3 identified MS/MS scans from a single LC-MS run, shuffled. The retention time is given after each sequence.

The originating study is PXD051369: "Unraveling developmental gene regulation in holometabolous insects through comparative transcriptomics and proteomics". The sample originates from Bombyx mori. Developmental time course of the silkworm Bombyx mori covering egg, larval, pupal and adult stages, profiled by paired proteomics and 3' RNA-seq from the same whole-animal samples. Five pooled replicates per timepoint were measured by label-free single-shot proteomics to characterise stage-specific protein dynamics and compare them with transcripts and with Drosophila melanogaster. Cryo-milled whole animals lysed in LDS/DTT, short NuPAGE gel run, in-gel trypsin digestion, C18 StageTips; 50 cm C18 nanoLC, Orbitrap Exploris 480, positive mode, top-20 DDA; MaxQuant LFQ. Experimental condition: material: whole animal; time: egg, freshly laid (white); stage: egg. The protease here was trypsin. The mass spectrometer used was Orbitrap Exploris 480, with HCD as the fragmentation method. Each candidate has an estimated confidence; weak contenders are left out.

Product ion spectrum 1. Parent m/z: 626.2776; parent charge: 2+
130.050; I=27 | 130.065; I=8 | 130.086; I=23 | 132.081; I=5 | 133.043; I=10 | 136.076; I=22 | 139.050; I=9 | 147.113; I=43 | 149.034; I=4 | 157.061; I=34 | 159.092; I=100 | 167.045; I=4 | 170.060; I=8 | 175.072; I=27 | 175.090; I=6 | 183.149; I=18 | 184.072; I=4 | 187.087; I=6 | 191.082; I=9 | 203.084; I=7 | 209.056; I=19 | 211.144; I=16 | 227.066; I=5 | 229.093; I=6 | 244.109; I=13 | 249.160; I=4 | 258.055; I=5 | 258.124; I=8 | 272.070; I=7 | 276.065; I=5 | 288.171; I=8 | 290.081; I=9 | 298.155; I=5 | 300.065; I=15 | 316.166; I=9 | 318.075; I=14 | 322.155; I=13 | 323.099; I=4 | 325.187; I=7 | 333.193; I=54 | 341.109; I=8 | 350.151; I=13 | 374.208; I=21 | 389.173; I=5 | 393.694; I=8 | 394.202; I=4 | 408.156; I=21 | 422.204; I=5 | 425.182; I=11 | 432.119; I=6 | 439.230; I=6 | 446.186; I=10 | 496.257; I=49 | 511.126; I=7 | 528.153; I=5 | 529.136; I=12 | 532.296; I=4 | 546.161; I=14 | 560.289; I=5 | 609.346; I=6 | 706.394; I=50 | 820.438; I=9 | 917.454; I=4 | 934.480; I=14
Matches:
1. (ac)-DC(cam)NNPIYWK - 0.85
Explained peaks: 159.092 is W immonium, 333.193 is y2, 706.394 is y5, 496.257 is y3, 147.113 is y1, 130.050 is a1, 130.086 is y1-NH3, 136.076 is Y immonium, 374.208 is PIY internal, 183.149 is PI-CO internal, 211.144 is PI internal, 300.065 is b2-H2O, 934.480 is y7, 318.075 is b2, 546.161 is b4, 350.151 is YW internal, 322.155 is YW-CO internal, 529.136 is b4-NH3, 133.043 is C(cam) immonium, 316.166 is y2-NH3, 820.438 is y6, 290.081 is a2, 325.187 is NPI internal, 609.346 is y4, 439.230 is NNPI internal, 229.093 is NN internal, 432.119 is b3, 560.289 is PIYW internal, 528.153 is b4-H2O, 917.454 is y7-NH3
tR = 77.3 min

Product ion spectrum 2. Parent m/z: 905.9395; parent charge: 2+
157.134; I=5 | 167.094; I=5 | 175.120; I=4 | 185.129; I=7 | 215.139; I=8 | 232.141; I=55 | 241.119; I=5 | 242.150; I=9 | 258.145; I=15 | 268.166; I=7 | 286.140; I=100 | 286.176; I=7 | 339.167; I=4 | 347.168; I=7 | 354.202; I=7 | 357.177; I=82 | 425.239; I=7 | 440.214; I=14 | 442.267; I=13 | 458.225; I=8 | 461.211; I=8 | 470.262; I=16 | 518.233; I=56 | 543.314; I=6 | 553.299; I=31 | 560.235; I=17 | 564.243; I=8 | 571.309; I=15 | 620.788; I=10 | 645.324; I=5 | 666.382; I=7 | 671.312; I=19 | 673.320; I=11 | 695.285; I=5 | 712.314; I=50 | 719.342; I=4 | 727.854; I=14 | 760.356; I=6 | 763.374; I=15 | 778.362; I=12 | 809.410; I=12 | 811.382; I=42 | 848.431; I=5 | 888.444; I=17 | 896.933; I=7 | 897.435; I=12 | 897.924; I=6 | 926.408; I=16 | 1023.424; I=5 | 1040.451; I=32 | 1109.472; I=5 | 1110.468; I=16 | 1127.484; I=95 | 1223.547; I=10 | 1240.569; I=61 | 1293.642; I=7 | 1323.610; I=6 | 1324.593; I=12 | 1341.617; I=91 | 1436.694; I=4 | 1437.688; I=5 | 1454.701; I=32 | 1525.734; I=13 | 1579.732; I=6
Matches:
1. DGLALTLSNDVH(cam)GNDGR - 0.90
Explained peaks: 286.140 is b3, 1127.484 is y10, 1341.617 is y12, 357.177 is b4, 1240.569 is y11, 518.233 is y5, 232.141 is y2, 712.314 is y6, 811.382 is y7, 1040.451 is y9, 1454.701 is y13, 553.299 is b6-H2O, 671.312 is y12^2, 926.408 is y8, 470.262 is b5, 1110.468 is y10-NH3, 258.145 is a3, 571.309 is b6, 763.374 is y14^2, 727.854 is y13^2, 1525.734 is y14, 442.267 is a5, 1324.593 is y12-NH3, 897.435 is prec-H2O^2+i, 620.788 is y11^2, 1223.547 is y11-NH3, 242.150 is GLA internal, 215.139 is LT internal, 461.211 is y4, 564.243 is y10^2, 185.129 is LA internal, 286.176 is ALT internal, 268.166 is ALT-H2O internal, 1293.642 is b12, 347.168 is y3, 896.933 is prec-H2O^2, 666.382 is b7-H2O, 1579.732 is b15, 1323.610 is y12-H2O, 543.314 is a6, 1023.424 is y9-NH3, 695.285 is y6-NH3, 1109.472 is y10-H2O, 1437.688 is y13-H2O+i, 157.134 is LA-CO internal, 848.431 is y16^2, 175.120 is y1, 719.342 is y13-NH3^2, 339.167 is b4-H2O, 1436.694 is y13-H2O
tR = 74.2 min

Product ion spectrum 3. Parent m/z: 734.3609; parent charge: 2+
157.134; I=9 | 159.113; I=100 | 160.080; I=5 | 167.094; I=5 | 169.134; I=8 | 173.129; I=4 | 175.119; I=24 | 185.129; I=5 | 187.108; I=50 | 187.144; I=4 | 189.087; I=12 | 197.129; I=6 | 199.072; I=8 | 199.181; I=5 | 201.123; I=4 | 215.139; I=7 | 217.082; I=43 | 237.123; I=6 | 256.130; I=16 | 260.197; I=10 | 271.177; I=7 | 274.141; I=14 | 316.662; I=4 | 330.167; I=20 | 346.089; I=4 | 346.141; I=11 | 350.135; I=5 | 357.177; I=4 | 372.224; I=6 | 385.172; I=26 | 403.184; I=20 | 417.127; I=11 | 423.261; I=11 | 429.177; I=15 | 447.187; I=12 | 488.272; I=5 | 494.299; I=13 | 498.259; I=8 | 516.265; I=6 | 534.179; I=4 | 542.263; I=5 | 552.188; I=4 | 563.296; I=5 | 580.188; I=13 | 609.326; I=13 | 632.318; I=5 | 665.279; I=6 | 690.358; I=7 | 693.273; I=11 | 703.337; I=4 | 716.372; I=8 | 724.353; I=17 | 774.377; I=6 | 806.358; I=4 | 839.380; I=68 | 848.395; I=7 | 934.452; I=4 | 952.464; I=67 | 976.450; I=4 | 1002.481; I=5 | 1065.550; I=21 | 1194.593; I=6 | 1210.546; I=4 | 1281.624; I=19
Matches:
1. SVSEIIN(deam)DDAYLK - 0.99
Explained peaks: 159.113 is a2, 839.380 is y7, 952.464 is y8, 187.108 is b2, 217.082 is SE internal, 385.172 is b4-H2O, 1065.550 is y9, 330.167 is SEI internal, 403.184 is b4, 1281.624 is y11, 724.353 is y6, 256.130 is b3-H2O, 274.141 is b3, 494.299 is y4, 609.326 is y5, 189.087 is SE-CO internal, 423.261 is y3, 417.127 is N(deam)DDA internal, 260.197 is y2, 199.072 is SE-H2O internal, 498.259 is b5-H2O, 516.265 is b5, 1194.593 is y10, 488.272 is a5, 350.135 is DAY internal, 934.452 is y8-H2O, 346.089 is N(deam)DD internal
tR = 80.6 min